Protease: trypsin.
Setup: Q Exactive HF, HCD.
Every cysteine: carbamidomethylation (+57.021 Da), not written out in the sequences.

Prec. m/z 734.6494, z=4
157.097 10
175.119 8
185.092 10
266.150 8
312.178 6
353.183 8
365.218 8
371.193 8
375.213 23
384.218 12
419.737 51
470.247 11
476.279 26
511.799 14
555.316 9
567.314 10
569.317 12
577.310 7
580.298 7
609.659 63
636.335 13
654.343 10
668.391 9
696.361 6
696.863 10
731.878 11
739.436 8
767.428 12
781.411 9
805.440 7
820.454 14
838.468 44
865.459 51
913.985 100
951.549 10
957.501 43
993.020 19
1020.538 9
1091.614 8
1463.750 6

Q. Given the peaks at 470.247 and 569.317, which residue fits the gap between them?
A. That is a gap of 99.070, so it matches valine (V) (residue mass 99.068).

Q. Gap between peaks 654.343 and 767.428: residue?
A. Gap 113.085: leucine or isoleucine (L/I), residue mass 113.084.

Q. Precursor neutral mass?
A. 2934.568 Da, i.e. (m/z − 1.00728) × 4.

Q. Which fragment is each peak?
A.
ion	m/z
y18^2	913.985
y18^3	609.659
y17^2	865.459
b9	838.468
y19^2	957.501
y20^2	993.020
b9-H2O	820.454
b7-H2O	636.335
y5	569.317
b8	767.428
y4	470.247
y14^2	731.878
b7	654.343
b10	951.549
b2	185.092
a2	157.097
b6	567.314
y13^2 isotope	696.863
y9	1020.538
y15^2	781.411
b4	371.193
y1	175.119
b3-H2O	266.150
a8	739.436
b12-H2O	1091.614
internal-PPAV	365.218
b4-H2O	353.183
y17^3	577.310
y7	805.440
y2	312.178
y13^2	696.361

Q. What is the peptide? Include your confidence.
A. PSVSPVSLALASPPAVAGQSVSQHVVSAHR
Assignment confidence: 0.99

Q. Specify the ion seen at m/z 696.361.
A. Ion y13^2 is the peak at m/z 696.361: the last 13 residues (GQSVSQHVVSAHR), charge 2+.

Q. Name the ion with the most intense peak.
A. At m/z 913.985: y18^2, corresponding to the last 18 residues (PPAVAGQSVSQHVVSAHR), charge 2+.

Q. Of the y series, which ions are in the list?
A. y1, y2, y4, y5, y7, y9, y13, y14, y15, y17, y18, y19 and y20.

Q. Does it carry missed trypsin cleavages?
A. No.